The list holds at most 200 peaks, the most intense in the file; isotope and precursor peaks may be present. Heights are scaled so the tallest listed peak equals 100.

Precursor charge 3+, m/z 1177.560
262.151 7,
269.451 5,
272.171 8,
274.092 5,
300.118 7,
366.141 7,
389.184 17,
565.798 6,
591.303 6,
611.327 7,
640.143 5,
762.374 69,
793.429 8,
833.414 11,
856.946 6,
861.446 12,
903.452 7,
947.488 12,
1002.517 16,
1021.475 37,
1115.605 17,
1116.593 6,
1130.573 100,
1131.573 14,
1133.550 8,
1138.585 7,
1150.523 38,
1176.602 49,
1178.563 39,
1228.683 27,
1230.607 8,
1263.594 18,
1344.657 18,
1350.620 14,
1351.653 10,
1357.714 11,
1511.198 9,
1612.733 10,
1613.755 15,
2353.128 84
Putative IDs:
* AYNKPISEVLIEMTN[Deamidated]GGVDFSLEC[Carbamidomethyl]VGNTEVSR at M+1: 25%
* none of these: 75%
Measured neutral mass: 3529.658 Da (M+1 peak)
Peak labels: y2 262.151, y5 591.303, y7 762.374, y8 861.446, b8 903.452, b9 1002.517, y9 1021.475, b10 1115.605, y10 1150.523, b11 1228.683, y11 1263.594, y12 1350.620, b12 1357.714, y14 1612.733

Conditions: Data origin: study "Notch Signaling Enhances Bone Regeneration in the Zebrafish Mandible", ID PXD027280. Sample source (organism): Danio rerio. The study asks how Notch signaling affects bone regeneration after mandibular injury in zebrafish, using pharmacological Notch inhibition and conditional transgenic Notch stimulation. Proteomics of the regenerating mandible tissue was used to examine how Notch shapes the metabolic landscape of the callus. The sample: material: regenerating mandible tissue. The proteins had been digested by trypsin. Run on Q Exactive HF. Where isotope peaks gave a fragment's charge, it was converted to its singly charged m/z.